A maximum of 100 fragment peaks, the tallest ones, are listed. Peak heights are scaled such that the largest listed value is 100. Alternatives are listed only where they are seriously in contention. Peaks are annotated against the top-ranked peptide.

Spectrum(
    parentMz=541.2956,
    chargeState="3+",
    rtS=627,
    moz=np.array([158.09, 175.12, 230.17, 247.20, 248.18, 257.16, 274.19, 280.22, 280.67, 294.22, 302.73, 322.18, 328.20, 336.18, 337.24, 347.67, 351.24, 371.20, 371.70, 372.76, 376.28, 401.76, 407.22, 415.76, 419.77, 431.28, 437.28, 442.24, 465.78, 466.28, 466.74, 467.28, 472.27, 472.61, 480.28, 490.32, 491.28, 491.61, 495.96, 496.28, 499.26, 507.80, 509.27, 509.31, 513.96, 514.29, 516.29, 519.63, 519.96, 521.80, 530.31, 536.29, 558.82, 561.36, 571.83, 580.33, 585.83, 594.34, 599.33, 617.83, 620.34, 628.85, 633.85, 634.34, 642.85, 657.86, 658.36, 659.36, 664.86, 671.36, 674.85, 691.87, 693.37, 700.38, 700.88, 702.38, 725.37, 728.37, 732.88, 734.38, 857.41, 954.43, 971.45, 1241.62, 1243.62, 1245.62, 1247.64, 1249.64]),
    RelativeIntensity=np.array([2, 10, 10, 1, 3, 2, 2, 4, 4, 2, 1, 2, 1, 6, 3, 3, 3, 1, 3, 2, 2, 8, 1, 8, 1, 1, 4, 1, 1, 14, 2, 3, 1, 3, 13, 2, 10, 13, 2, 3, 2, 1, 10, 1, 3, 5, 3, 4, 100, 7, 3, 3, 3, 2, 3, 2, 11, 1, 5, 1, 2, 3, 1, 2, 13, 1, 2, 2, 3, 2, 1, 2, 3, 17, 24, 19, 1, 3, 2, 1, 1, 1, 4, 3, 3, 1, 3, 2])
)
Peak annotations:
175.12: y1
274.19: y2
516.29: y4
294.22: b1^2
351.24: b2^2
415.76: b3^2
480.28: b4^2
617.83: b6^2
674.85: b7^2
158.09: y1-NH3
257.16: y2-NH3
371.20: y3-NH3
499.26: y4-NH3
599.33: y5-CH4SO
728.37: y6-CH4SO
857.41: y7-CH4SO
971.45: y8-CH4SO
519.96: precursor-CH4SO^3
230.17: tag ion
Hits:
1) (+229.16)-K(+229.16)NEEM(+15.99)QNVR (fairly confident)
Modified residues: a TMT 6/10/11-plex tag on the N-terminus, a TMT 6/10/11-plex tag on K1 and oxidation on M5
Theoretical neutral mass: 1620.8659 Da
Share of listed intensity explained: 38%
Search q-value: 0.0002
Order taken from the database: none

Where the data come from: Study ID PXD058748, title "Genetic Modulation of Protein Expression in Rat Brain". Organism: Rattus norvegicus. The sample was digested using trypsin. The instrument in this experiment was Orbitrap Fusion; ions were fragmented by HCD.